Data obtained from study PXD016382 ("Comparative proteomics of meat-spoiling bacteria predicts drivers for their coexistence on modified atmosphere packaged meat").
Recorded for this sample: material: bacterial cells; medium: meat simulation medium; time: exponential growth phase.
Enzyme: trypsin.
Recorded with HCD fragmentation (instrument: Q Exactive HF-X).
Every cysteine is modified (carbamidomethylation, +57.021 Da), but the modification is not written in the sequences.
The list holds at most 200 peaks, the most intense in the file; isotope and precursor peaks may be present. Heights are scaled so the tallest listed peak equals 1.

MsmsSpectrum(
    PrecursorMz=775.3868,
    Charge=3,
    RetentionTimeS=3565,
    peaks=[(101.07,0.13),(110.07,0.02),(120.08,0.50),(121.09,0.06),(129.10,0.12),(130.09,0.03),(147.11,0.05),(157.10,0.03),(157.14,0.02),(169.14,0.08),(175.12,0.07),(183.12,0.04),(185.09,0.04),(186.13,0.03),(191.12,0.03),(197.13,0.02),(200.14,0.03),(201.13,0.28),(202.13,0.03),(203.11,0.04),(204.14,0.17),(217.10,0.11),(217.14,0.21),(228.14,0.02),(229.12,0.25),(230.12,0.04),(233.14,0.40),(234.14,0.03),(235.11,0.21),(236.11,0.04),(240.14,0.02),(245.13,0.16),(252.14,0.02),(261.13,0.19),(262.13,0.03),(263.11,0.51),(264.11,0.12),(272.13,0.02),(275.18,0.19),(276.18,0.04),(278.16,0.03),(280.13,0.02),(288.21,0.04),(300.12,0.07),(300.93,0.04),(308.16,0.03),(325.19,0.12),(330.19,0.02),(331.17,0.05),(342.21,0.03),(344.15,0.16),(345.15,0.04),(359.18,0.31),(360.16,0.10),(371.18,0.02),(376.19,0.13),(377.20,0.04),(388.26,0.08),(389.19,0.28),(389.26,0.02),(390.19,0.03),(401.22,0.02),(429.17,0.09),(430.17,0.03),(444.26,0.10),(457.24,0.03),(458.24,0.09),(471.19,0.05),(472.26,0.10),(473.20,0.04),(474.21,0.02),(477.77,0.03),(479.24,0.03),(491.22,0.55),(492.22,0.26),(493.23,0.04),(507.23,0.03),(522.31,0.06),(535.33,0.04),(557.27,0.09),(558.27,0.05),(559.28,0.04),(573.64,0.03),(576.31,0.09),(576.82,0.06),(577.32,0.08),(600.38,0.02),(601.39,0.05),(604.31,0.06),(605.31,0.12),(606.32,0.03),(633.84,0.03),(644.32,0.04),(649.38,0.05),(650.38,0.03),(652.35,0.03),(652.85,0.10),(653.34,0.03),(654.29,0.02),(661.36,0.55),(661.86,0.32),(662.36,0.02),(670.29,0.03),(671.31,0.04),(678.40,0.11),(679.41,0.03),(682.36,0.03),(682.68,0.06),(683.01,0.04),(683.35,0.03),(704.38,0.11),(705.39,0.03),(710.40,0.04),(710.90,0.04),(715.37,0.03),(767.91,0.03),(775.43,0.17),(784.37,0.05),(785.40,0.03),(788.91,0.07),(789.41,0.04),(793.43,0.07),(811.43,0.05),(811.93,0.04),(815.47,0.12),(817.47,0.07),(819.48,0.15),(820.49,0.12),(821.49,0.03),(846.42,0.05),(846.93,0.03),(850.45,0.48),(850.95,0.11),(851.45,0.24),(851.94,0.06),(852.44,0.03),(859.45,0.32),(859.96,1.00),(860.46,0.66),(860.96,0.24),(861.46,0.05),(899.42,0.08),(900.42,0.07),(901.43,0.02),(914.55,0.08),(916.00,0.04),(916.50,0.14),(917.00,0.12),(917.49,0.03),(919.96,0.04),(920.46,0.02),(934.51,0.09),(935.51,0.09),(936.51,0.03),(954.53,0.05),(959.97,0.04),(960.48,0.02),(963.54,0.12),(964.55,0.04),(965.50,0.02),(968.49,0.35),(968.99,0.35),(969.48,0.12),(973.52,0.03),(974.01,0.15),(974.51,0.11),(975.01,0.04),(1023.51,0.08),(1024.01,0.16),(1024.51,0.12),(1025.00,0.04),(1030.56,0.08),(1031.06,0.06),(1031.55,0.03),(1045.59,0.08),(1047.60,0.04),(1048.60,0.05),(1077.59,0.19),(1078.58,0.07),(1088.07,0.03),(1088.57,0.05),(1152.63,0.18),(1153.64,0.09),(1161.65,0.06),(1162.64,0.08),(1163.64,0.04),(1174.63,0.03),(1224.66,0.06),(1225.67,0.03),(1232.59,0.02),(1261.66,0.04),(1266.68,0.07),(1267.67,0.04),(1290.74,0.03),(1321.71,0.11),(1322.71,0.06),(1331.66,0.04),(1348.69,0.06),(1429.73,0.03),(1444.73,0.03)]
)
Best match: M(ox)IQPFDFYNPTHIVFGPER
Posterior probability: 0.99
Modified residues: oxidation on M1; Formula: C109H154N26O29S; Calculated mass: 2323.1096 Da; Explained intensity: 24%; Bond coverage: 15 of 18; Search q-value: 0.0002; Observed mass: 2323.139 Da
Peak annotations:
mz,ion
101.07,imm. Q
110.07,imm. H
120.08,imm. F
121.09,imm. F+i
175.12,y(1)
197.13,b(2)-CH4SO
233.14,a(2)
234.14,a(2)+i
261.13,b(2)
325.19,b(3)-CH4SO
360.16,internal-PFD
371.18,b(3)-H2O
389.19,b(3)
390.19,b(3)+i
401.22,y(3)
458.24,y(4)
477.77,y(8)²⁺
507.23,internal-PFDF
605.31,y(5)
606.32,y(5)+i
633.84,y(11)²⁺
670.29,internal-PFDFY
704.38,y(6)
705.39,y(6)+i
715.37,y(12)²⁺
788.91,y(13)²⁺
789.41,y(13)²⁺+i
817.47,y(7)
846.42,y(14)²⁺
846.93,y(14)²⁺+i
919.96,y(15)²⁺
920.46,y(15)²⁺+i
954.53,y(8)
959.97,y(16)-NH3²⁺
960.48,y(16)-NH3²⁺+i
968.49,y(16)²⁺
968.99,y(16)²⁺+i
969.48,y(16)²⁺+2i
1023.51,y(17)-H2O²⁺
1024.01,y(17)-NH3²⁺
1024.51,y(17)-NH3²⁺+i
1025.00,y(17)-NH3²⁺+2i
1152.63,y(10)
1153.64,y(10)+i
1266.68,y(11)
1267.67,y(11)+i
Likely co-fragmented peptide: FDIDIPSDEKNLDGLNFLAGK, 3+, precursor 774.41. Ions: y(1) 147.11, y(2) 204.14, b(2) 263.11, y(3) 275.18, b(3) 376.19, y(4) 388.26, b(4) 491.22, y(5) 535.33, b(5) 604.31, y(6) 649.38, y(8) 819.48, y(9) 934.51, y(10) 1047.60, y(11) 1161.65